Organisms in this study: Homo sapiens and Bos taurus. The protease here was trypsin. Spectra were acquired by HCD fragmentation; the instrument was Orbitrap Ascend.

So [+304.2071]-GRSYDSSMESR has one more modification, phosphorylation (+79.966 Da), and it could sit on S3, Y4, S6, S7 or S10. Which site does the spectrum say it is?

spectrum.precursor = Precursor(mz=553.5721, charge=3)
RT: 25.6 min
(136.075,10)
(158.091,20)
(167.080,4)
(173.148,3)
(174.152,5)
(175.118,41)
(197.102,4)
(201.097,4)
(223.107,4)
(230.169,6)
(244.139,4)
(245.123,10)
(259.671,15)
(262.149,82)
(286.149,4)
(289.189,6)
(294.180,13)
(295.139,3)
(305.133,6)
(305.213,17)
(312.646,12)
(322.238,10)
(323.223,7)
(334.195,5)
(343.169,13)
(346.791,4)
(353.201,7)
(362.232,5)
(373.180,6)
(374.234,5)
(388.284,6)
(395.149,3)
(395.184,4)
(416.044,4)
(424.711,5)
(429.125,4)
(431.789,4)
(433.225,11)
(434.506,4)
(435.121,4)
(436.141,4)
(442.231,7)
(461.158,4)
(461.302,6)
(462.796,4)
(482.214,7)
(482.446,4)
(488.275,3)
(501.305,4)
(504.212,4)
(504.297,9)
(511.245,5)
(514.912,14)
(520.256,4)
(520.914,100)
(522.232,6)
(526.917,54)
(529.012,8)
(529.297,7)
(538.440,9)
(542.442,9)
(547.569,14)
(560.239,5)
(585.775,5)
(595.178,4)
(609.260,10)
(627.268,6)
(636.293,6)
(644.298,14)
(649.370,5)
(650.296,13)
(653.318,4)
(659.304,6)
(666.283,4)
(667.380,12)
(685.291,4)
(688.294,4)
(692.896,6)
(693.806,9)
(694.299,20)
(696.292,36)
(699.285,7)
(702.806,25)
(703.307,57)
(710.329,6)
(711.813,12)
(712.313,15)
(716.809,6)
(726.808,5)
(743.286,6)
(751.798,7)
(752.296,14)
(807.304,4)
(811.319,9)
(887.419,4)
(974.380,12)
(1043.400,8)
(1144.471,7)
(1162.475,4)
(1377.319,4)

Putting the modification on S3 matches b3^2 at 343.169 and y8 at 974.380; putting it on Y4 does not. ion(s): b3^2 at 343.169, y6 at 696.292 and y8 at 974.380 | fits: S3 | does not fit: S6. Take b3^2 at 343.169, y6 at 696.292 and y8 at 974.380: this evidence fits S3 and not S7. site: S3 | peptide: [+304.2071]-GRS[+79.9663]YDSSMESR.

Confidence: confident, 99%
Interpreted peaks:
520.91 precursor-98^3
262.15 y2
175.12 y1
696.29 y6
158.09 y1-17
305.21 whole tag
259.67 b2^2
547.57 precursor-18^3
294.18 b3-98^2
343.17 b3^2
650.30 b9-98^2
974.38 y8
433.23 b5-98^2
136.08 Imm-Y
609.26 y5
245.12 y2-17
811.32 y7
693.81 b10-98^2
1043.40 y9-98
482.21 b5^2
699.29 b9^2
305.13 y5^2
373.18 y3-18
522.23 y4
560.24 b7-18^2
362.23 b1
585.78 b8-98^2
520.26 b7-98^2
244.14 y2-18
501.31 b2-17